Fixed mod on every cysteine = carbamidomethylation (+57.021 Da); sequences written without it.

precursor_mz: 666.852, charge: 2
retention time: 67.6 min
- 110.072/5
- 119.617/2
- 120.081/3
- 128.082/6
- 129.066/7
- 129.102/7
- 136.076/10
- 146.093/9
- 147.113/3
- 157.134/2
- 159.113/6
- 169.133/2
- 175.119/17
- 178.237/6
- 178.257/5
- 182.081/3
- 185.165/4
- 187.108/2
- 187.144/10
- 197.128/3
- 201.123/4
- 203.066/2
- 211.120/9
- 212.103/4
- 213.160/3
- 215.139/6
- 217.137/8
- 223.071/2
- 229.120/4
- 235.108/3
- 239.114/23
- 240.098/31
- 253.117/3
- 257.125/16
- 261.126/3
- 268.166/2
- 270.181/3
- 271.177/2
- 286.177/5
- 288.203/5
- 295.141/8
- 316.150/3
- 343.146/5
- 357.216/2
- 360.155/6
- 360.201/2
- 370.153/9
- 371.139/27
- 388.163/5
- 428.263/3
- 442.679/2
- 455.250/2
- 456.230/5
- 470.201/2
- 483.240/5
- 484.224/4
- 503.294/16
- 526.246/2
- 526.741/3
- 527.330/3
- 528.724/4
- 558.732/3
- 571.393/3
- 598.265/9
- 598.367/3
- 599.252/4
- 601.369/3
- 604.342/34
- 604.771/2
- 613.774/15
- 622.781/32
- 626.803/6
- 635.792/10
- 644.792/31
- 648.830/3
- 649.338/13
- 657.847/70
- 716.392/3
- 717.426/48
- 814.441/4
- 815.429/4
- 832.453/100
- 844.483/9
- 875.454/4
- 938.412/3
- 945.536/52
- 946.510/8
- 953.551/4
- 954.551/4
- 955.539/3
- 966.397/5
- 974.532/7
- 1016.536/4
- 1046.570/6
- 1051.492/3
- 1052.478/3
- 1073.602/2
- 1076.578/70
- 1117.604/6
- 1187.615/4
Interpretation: QQMIDLTSQLR (prob. 0.99)
Mods: none | Chemical formula: C55H97N17O19S | Monoisotopic mass: 1331.6867 Da | Order not shown by the fragments: S8-Q9
Annotated peaks: 175.119 (y1), 288.203 (y2), 503.294 (y4), 604.342 (y5), 717.426 (y6), 832.453 (y7), 945.536 (y8), 1076.578 (y9), 257.125 (b2), 388.163 (b3), 271.177 (y2-NH3), 814.441 (y7-H2O), 815.429 (y7-NH3), 1187.615 (y10-NH3), 239.114 (b2-H2O), 240.098 (b2-NH3), 370.153 (b3-H2O), 371.139 (b3-NH3), 483.240 (b4-H2O), 484.224 (b4-NH3), 598.265 (b5-H2O), 599.252 (b5-NH3), 657.847 (prec-H2O(2+)), 201.123 (internal ID-CO), 229.120 (internal ID)
Probable second peptide in the scan: TLAAMGTDAVIIR/2 at m/z 666.37, with 215.139 (b2), 286.177 (b3), 357.216 (b4), 571.393 (y5), 1046.570 (y10), 1117.604 (y11)

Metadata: The sample originates from Moorella thermoacetica ATCC 39073. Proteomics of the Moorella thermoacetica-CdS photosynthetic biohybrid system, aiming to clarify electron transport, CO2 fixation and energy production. The sample: strain: ATCC 39073. The protein sample was treated with trypsin for digestion. Instrument = Orbitrap Fusion Lumos; fragmentation = HCD.